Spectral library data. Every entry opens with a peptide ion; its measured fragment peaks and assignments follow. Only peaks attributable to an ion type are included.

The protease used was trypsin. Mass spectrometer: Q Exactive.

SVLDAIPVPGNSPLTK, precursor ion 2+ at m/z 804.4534
129.102 12 [y(1)-H2O]
159.113 21 [a(2)]
169.134 10 [int(PV-CO)]
185.129 6 [int(AI)]
187.108 23 [b(2)]
197.128 9 [int(PV)]
201.123 8 [int(LD-CO)]
211.144 6 [int(IP)]
229.118 17 [int(LD)]
230.149 5 [y(2)-H2O]
248.161 8 [y(2)]
254.150 6 [int(VPG)]
269.124 7 [int(PGN)]
282.181 9 [b(3)-H2O]
300.156 28 [int(LDA)]
300.192 5 [b(3)]
356.157 16 [int(PGNS)]
397.209 24 [b(4)-H2O]
415.221 11 [b(4)]
458.302 29 [y(4)]
468.245 27 [b(5)-H2O]
486.256 17 [b(5)]
545.333 9 [y(5)]
566.295 6 [int(PGNSPL)]
702.396 5 [y(14)-H2O(2+)]
813.446 100 [y(8)]
1009.567 45 [y(10)]
Confidence: 0.99

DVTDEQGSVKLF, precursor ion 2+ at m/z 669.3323
120.081 27 [imm(F)]
166.086 14 [y(1)]
187.108 100 [a(2)]
215.103 29 [b(2)]
279.170 9 [y(2)]
298.143 5 [b(3)-H2O]
316.150 6 [b(3)]
328.113 3 [int(TDE-H2O)]
346.124 8 [int(TDE)]
373.134 3 [int(DEQ)]
407.265 17 [y(3)]
474.182 3 [int(TDEQ)]
650.390 4 [y(6)]
761.426 4 [y(7)-NH3]
Confidence: 0.99

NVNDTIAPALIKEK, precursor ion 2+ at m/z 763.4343
129.102 46 [y(1)-H2O]
130.087 5 [y(1)-NH3]
141.102 17 [int(AP-CO)]
147.113 7 [y(1)]
169.097 29 [int(AP)]
186.124 100 [a(2)]
187.145 4 [int(TI-CO)]
197.091 4 [b(2)-NH3]
214.118 34 [b(2)]
215.139 6 [int(TI)]
217.081 6 [int(DT)]
230.077 15 [int(ND)]
240.134 17 [int(APA)]
242.185 7 [int(IK)]
258.145 12 [y(2)-H2O]
276.155 10 [y(2)]
282.181 30 [int(IAP)]
313.114 19 [int(NDT-H2O)]
328.161 5 [b(3)]
331.125 14 [int(NDT)]
353.219 15 [int(IAPA)]
386.242 6 [y(3)-H2O]
395.265 16 [int(PALI)]
404.250 27 [y(3)]
517.335 14 [y(4)]
523.360 6 [int(PALIK)]
526.221 6 [b(5)-H2O]
544.237 7 [b(5)]
630.421 7 [y(5)]
652.403 5 [int(PALIKE)]
798.508 51 [y(7)]
869.546 37 [y(8)]
982.631 10 [y(9)]
1083.682 9 [y(10)]
1312.756 9 [y(12)]
Confidence: 0.99